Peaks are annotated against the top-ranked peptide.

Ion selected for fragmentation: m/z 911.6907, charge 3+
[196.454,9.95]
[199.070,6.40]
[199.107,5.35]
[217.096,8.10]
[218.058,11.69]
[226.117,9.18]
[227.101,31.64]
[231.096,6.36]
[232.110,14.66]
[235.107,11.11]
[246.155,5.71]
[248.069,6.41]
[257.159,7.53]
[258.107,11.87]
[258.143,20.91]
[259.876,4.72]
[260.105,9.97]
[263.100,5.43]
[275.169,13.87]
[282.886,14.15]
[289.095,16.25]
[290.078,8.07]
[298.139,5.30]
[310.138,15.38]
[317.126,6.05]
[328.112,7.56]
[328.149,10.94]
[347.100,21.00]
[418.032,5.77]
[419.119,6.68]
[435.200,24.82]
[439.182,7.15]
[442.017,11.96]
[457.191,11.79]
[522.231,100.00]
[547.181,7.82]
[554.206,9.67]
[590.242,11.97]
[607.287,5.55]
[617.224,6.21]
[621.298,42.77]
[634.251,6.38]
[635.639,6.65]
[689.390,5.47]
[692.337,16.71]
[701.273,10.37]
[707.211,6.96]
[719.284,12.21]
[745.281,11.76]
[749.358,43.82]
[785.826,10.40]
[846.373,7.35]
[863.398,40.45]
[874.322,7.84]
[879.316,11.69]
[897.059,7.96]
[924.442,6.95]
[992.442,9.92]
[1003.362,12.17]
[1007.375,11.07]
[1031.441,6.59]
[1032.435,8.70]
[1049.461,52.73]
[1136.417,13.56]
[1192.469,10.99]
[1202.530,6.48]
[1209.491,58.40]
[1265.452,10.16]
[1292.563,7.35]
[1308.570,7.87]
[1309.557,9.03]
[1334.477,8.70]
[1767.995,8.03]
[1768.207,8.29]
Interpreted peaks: 522.231 (y4), 1209.491 (y11), 1049.461 (y10), 749.358 (y7), 621.298 (y5), 863.398 (y8), 227.101 (int PE), 435.200 (y3), 347.100 (int C[+57.0215]GE), 258.143 (y2-NH3), 692.337 (y6), 289.095 (int C[+57.0215]Q), 310.138 (int PET-H2O), 232.110 (int C[+57.0215]V-CO), 275.169 (y2), 1136.417 (b9), 719.284 (b6), 590.242 (b5), 258.107 (int QE), 457.191 (int PETE), 745.281 (int PETEC[+57.0215]Q), 879.316 (b7), 218.058 (int C[+57.0215]G), 235.107 (a2), 1007.375 (b8), 1192.469 (y11-NH3), 328.149 (int PET), 701.273 (b6-H2O), 1265.452 (b10), 260.105 (int C[+57.0215]V), 992.442 (y9), 1032.435 (y10-NH3), 290.078 (int EC[+57.0215]), 1308.570 (y12), 547.181 (int EC[+57.0215]QE), 257.159 (y2-H2O), 846.373 (y8-NH3), 419.119 (int EEC[+57.0215]), 1031.441 (y10-H2O), 248.069 (int SC[+57.0215]), 231.096 (int ET), 617.224 (int PETEC[+57.0215]), 317.126 (int VC[+57.0215]G), 263.100 (b2), 199.107 (int PE-CO)
Match: FDPETEC[+57.0215]QEEC[+57.0215]VC[+57.0215]GENGAVSC[+57.0215]QK 99%
Mods: carbamidomethylation on C7, carbamidomethylation on C11, carbamidomethylation on C13 and carbamidomethylation on C21 | Share of listed intensity explained: 77% | Backbone bonds with an ion: 18 of 22 | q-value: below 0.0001 | Organism: Sparus aurata | Precursor neutral mass: 2732.050 Da

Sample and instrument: Derived from Sparus aurata. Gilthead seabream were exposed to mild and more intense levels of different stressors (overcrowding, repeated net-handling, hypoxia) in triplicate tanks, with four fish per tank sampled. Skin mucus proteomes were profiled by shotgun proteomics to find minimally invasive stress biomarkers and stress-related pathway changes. Experimental condition: material: skin mucus; treatment: hypoxia. Digestion was done with trypsin. Source instrument: Q Exactive.